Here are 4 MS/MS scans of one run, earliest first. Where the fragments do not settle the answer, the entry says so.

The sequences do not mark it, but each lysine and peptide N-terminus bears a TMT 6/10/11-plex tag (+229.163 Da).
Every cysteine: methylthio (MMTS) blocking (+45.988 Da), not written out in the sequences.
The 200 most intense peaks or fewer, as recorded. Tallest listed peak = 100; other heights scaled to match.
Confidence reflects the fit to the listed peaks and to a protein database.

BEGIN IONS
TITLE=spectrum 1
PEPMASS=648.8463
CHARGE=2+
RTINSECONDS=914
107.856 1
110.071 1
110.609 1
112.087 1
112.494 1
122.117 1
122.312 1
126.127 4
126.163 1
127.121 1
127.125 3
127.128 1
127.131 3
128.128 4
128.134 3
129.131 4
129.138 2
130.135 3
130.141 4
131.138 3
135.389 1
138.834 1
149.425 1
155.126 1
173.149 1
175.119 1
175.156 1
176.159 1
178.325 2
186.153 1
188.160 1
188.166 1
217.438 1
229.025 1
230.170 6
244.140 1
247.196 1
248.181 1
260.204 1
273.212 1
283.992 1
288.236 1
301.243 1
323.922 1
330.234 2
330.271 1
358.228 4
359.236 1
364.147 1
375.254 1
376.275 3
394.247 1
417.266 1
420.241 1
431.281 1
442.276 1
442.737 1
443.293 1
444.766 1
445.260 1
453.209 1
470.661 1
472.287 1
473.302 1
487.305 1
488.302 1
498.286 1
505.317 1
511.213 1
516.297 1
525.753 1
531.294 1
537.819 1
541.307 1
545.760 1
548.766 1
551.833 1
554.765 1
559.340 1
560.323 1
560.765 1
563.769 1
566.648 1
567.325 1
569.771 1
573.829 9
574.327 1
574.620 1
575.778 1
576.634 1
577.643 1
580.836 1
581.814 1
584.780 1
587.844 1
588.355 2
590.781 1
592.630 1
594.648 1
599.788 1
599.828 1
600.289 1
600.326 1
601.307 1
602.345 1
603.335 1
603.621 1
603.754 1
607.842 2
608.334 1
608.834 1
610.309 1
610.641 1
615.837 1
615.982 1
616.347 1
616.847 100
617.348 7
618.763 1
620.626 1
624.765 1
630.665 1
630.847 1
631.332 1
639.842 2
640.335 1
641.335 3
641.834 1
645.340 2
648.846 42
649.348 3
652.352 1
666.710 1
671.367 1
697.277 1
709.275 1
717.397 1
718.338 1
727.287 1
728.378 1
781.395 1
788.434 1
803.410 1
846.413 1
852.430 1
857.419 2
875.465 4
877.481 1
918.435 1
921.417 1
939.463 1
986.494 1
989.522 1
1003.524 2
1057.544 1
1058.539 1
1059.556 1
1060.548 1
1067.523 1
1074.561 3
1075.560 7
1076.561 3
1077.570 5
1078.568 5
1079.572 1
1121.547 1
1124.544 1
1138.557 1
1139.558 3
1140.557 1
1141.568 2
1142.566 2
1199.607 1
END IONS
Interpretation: QSAEM[+15.9949]EK
Confidence: highly likely
PTMs: oxidation on M5
Calculated monoisotopic mass: 1295.6797 Da
Precursor neutral mass: 1295.678 Da
Fragment ions:
126.127,tag reporter
127.121,tag reporter
127.125,tag reporter
127.128,tag reporter
127.131,tag reporter
128.128,tag reporter
128.134,tag reporter
129.131,tag reporter
129.138,tag reporter
130.135,tag reporter
130.141,tag reporter
131.138,tag reporter
230.170,tag ion
330.234,a1
358.228,b1
359.236,b1 M+1
376.275,y1
417.266,a2
445.260,b2
487.305,y2-H2O
488.302,a3
498.286,b3-H2O
505.317,y2
516.297,b3
588.355,y3-CH4SO
616.847,precursor-CH4SO²⁺
617.348,a4
639.842,precursor-H2O²⁺
640.335,precursor-NH3²⁺
645.340,b4
648.846,precursor²⁺
649.348,precursor²⁺ M+1
652.352,y3
717.397,y4-CH4SO
728.378,b5-CH4SO
781.395,y4
788.434,y5-CH4SO
852.430,y5
857.419,b6-CH4SO
875.465,y6-CH4SO
921.417,b6
939.463,y6

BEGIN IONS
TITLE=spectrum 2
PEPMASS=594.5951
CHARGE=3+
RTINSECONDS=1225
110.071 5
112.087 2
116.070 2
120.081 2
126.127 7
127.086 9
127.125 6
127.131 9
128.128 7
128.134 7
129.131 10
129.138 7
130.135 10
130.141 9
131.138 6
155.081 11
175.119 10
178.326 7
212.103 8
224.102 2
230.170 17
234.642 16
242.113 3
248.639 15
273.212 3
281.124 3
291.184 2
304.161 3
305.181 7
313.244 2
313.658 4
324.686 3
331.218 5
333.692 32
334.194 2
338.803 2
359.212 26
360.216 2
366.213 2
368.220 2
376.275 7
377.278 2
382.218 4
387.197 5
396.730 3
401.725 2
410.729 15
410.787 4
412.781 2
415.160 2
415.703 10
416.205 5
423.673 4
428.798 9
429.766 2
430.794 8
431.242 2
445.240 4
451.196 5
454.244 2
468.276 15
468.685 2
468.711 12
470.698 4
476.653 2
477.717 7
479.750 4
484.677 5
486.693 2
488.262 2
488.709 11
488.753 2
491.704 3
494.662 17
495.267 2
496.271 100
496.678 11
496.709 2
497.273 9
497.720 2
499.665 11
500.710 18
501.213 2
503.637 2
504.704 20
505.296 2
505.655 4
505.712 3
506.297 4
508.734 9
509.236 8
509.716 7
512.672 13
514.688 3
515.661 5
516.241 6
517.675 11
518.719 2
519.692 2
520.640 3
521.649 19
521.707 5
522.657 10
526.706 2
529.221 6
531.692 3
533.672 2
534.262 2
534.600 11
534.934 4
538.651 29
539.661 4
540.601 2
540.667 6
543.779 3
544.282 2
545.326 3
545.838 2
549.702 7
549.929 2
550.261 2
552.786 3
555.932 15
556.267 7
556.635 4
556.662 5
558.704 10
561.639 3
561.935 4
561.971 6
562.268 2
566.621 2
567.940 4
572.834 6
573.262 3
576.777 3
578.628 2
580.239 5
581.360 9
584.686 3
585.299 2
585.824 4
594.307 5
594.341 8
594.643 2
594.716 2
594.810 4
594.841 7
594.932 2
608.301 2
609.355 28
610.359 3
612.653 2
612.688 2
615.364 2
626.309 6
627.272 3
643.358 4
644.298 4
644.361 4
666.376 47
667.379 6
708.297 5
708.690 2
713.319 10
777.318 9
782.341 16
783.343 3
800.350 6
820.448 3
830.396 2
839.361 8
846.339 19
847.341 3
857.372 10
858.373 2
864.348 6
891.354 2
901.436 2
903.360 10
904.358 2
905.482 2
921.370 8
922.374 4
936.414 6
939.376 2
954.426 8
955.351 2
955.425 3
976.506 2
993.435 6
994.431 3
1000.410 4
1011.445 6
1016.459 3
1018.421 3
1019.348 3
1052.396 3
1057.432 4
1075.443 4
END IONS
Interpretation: EHLGPGSS[+79.9663]QEM[+15.9949]ER
Confidence: about even
Lower-ranked matches: EHLGPGS[+79.9663]SQEM[+15.9949]ER - about even
Protein's organism: Mus musculus
Precursor neutral mass: 1780.763 Da
Fragment ions (best match):
110.071,H immonium
112.087,R-NH3 immonium
126.127,tag reporter
127.086,int. GP-CO
127.125,tag reporter
127.131,tag reporter
128.128,tag reporter
128.134,tag reporter
129.131,tag reporter
129.138,tag reporter
130.135,tag reporter
130.141,tag reporter
131.138,tag reporter
155.081,int. GP
175.119,y1
212.103,int. GPG
224.102,int. PGS-H2O
230.170,tag ion
242.113,int. PGS
248.639,b2²⁺
304.161,y2
305.181,b3²⁺
324.686,b4-H2O²⁺
331.218,a1
333.692,b4²⁺
334.194,b4²⁺ M+1
359.212,b1
360.216,b1 M+1
382.218,b5²⁺
387.197,y3-CH4SO
401.725,b6-H2O²⁺
410.729,b6²⁺
445.240,b7-H2O²⁺
451.196,y3
454.244,b7²⁺
468.276,a2
488.753,b8-H3PO4²⁺
496.271,b2
497.273,b2 M+1
509.716,y9-H3PO4²⁺
516.241,y4-CH4SO
526.706,y9-CH4SO²⁺
549.702,y9-H2O²⁺
552.786,b9-H3PO4²⁺
558.704,y9²⁺
561.935,precursor-H3PO4³⁺
562.268,precursor-H3PO4³⁺ M+1
573.262,precursor-CH4SO³⁺
580.239,y4
581.360,a3
609.355,b3
610.359,b3 M+1
644.298,y5-CH4SO
666.376,b4
667.379,b4 M+1
708.297,y5
777.318,y6-H3PO4
820.448,b6
864.348,y7-H3PO4
921.370,y8-H3PO4
922.374,y8-H3PO4 M+1
955.351,y8-CH4SO
976.506,b8-H3PO4
1018.421,y9-H3PO4
1019.348,y8
1052.396,y9-CH4SO
1075.443,y10-H3PO4

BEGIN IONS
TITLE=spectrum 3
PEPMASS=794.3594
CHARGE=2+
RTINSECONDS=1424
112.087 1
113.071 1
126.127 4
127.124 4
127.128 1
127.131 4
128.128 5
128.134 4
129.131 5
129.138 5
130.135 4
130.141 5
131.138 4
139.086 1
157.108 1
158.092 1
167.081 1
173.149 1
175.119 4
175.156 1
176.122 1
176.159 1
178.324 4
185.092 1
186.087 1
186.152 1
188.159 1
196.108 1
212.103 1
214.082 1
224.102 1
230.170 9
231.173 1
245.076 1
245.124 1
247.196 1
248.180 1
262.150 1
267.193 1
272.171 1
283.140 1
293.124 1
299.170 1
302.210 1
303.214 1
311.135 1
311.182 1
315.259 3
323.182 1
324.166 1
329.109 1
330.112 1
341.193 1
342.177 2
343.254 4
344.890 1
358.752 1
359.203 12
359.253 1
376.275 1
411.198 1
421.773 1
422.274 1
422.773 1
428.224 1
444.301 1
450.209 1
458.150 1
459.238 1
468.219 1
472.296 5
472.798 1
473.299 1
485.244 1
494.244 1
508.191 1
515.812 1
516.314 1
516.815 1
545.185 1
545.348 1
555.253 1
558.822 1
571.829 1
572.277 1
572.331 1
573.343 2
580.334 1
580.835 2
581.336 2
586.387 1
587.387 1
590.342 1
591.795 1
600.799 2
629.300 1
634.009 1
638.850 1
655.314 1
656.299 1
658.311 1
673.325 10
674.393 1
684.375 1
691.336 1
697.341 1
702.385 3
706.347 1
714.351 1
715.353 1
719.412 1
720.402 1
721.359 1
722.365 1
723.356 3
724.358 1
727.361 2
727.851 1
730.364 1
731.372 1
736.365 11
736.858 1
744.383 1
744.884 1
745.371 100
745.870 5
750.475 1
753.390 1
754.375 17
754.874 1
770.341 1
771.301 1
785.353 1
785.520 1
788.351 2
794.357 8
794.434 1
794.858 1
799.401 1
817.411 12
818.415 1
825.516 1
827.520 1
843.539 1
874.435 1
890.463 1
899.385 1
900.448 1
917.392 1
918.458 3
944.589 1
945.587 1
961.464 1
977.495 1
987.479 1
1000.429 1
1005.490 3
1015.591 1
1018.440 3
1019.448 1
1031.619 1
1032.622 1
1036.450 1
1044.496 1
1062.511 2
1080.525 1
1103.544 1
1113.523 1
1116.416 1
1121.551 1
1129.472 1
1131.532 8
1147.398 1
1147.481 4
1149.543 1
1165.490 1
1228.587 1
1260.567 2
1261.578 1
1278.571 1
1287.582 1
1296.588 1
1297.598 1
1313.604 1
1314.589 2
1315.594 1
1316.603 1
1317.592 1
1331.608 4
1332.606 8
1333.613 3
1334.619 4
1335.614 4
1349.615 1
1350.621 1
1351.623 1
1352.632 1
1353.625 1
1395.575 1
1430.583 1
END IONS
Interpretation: LETEDTSGS[+79.9663]PSR
Confidence: almost certain
PTMs: phosphorylation on S9
Calculated monoisotopic mass: 1586.7028 Da
Protein's organism: Mus musculus
Precursor neutral mass: 1586.704 Da
Fragment ions:
112.087,R-NH3 immonium
126.127,tag reporter
127.124,tag reporter
127.128,tag reporter
127.131,tag reporter
128.128,tag reporter
128.134,tag reporter
129.131,tag reporter
129.138,tag reporter
130.135,tag reporter
130.141,tag reporter
131.138,tag reporter
157.108,y1-H2O
158.092,y1-NH3
167.081,int. PS-H2O
175.119,y1
176.122,y1 M+1
185.092,int. PS
230.170,tag ion
231.173,tag ion M+1
245.076,int. ED
245.124,y2-NH3
262.150,y2
315.259,a1
341.193,y3-H2O
342.177,y3-NH3
343.254,b1
359.203,y3
428.224,y4-H3PO4
444.301,a2
472.296,b2
473.299,b2 M+1
485.244,y5-H3PO4
508.191,y9²⁺
545.348,a3
572.277,y6-H3PO4
573.343,b3
673.325,y7-H3PO4
674.393,a4
684.375,b4-H2O
702.385,b4
745.371,precursor-H3PO4²⁺
745.870,precursor-H3PO4²⁺ M+1
771.301,y7
785.353,precursor-H2O²⁺
788.351,y8-H3PO4
794.357,precursor²⁺
794.858,precursor²⁺ M+1
799.401,b5-H2O
817.411,b5
818.415,b5 M+1
890.463,a6
900.448,b6-H2O
917.392,y9-H3PO4
918.458,b6
977.495,a7
987.479,b7-H2O
1005.490,b7
1018.440,y10-H3PO4
1019.448,y10-H3PO4 M+1
1044.496,b8-H2O
1062.511,b8
1116.416,y10
1131.532,b9-H3PO4
1147.481,y11-H3PO4
1228.587,b10-H3PO4
1395.575,b11-H2O

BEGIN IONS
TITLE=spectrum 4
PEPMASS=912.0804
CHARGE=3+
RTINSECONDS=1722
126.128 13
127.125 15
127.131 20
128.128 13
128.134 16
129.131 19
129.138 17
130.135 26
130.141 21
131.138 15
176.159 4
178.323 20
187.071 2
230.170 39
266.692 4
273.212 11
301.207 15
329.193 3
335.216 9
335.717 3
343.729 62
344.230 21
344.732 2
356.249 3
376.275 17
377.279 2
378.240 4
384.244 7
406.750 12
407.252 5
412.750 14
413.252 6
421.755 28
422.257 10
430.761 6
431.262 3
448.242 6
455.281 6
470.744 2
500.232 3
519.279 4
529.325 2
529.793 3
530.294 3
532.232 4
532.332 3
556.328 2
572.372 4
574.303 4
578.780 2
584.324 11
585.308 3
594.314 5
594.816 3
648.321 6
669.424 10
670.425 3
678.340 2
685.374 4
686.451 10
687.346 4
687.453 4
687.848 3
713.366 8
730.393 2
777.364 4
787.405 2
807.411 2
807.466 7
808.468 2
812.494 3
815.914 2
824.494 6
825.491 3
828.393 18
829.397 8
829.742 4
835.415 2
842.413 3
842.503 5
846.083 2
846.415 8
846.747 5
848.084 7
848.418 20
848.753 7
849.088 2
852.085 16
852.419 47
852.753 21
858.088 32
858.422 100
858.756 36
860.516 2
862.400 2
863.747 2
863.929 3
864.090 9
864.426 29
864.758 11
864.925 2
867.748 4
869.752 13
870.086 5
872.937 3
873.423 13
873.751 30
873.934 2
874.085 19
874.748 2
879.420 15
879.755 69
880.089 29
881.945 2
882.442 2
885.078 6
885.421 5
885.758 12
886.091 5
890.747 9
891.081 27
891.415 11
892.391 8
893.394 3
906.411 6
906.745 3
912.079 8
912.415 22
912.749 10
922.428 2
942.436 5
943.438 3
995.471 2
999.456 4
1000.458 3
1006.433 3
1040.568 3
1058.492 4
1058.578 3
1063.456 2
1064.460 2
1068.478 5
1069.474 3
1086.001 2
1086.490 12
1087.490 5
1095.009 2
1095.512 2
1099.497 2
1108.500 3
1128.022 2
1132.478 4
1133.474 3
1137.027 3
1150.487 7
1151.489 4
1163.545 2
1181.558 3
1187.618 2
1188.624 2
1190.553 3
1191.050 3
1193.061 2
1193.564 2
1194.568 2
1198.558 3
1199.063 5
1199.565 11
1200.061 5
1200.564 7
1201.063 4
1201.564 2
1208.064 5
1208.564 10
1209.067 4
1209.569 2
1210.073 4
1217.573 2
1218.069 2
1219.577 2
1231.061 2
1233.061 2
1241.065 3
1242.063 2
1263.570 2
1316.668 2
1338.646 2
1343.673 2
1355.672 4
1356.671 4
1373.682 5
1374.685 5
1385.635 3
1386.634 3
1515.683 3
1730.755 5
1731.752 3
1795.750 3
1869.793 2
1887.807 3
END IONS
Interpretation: AM[+15.9949]AEEDNGSIGEETDSS[+79.9663]PGRK
Confidence: highly likely
Lower-ranked matches: AM[+15.9949]AEEDNGSIGEET[+79.9663]DSSPGRK - less likely
PTMs: oxidation on M2 and phosphorylation on S17
Calculated monoisotopic mass: 2733.2206 Da
Protein's organism: Mus musculus
Precursor neutral mass: 2733.219 Da
Fragment ions (best match):
126.128,tag reporter
127.125,tag reporter
127.131,tag reporter
128.128,tag reporter
128.134,tag reporter
129.131,tag reporter
129.138,tag reporter
130.135,tag reporter
130.141,tag reporter
131.138,tag reporter
230.170,tag ion
266.692,y2²⁺
273.212,a1
301.207,b1
335.216,y4-NH3²⁺
335.717,y4-NH3²⁺ M+1
343.729,y4²⁺
344.230,y4²⁺ M+1
344.732,y4²⁺ M+2
376.275,y1
377.279,y1 M+1
378.240,y5-H3PO4²⁺
384.244,b2-CH4SO
421.755,y6-H3PO4²⁺
422.257,y6-H3PO4²⁺ M+1
448.242,b2
455.281,b3-CH4SO
470.744,y6²⁺
519.279,b3
529.793,y8-H3PO4²⁺
530.294,y8-H3PO4²⁺ M+1
572.372,y3-NH3
578.780,y8²⁺
584.324,b4-CH4SO
594.314,y9-H3PO4²⁺
594.816,y9-H3PO4²⁺ M+1
648.321,b4
669.424,y4-NH3
670.425,y4-NH3 M+1
686.451,y4
687.346,y11-H3PO4²⁺
687.453,y4 M+1
687.848,y11-H3PO4²⁺ M+1
713.366,b5-CH4SO
777.364,b5
787.405,y13-H3PO4²⁺
815.914,y14-H3PO4²⁺
828.393,b6-CH4SO
829.397,b6-CH4SO M+1
842.503,y6-H3PO4
872.937,y15-H3PO4²⁺
879.420,precursor-H3PO4³⁺
890.747,precursor-CH4SO³⁺
891.081,precursor-CH4SO³⁺ M+1
891.415,precursor-CH4SO³⁺ M+2
892.391,b6
893.394,b6 M+1
906.411,precursor-NH3³⁺
906.745,precursor-NH3³⁺ M+1
912.079,precursor³⁺
912.415,precursor³⁺ M+1
912.749,precursor³⁺ M+2
942.436,b7-CH4SO
943.438,b7-CH4SO M+1
999.456,b8-CH4SO
1000.458,b8-CH4SO M+1
1006.433,b7
1058.578,y8-H3PO4
1063.456,b8
1064.460,b8 M+1
1086.490,b9-CH4SO
1087.490,b9-CH4SO M+1
1095.009,y19-H3PO4²⁺
1095.512,y19-H3PO4²⁺ M+1
1132.478,b9-H2O
1133.474,b9-H2O M+1
1150.487,b9
1151.489,b9 M+1
1187.618,y9-H3PO4
1188.624,y9-H3PO4 M+1
1199.565,b10-CH4SO
1200.564,b10-CH4SO M+1
1201.564,b10-CH4SO M+2
1263.570,b10
1316.668,y10-H3PO4
1373.682,y11-H3PO4
1374.685,y11-H3PO4 M+1
1385.635,b12-CH4SO
1386.634,b12-CH4SO M+1
1730.755,b15-CH4SO
1731.752,b15-CH4SO M+1

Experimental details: The sample comes from Mus musculus. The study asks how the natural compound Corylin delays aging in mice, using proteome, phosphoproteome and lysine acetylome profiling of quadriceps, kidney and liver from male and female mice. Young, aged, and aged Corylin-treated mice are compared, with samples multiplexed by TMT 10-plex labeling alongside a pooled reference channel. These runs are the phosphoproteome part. Recorded for this sample: strain: C57BL/6J; material: quadriceps muscle; extract: TiO2 phosphopeptide enrichment (acetyl-lysine flow-through); sex: female; mixed groups: young, aged, aged + Corylin, pooled reference. Digestion of the proteins employed trypsin. The spectra were recorded on Orbitrap Fusion Lumos.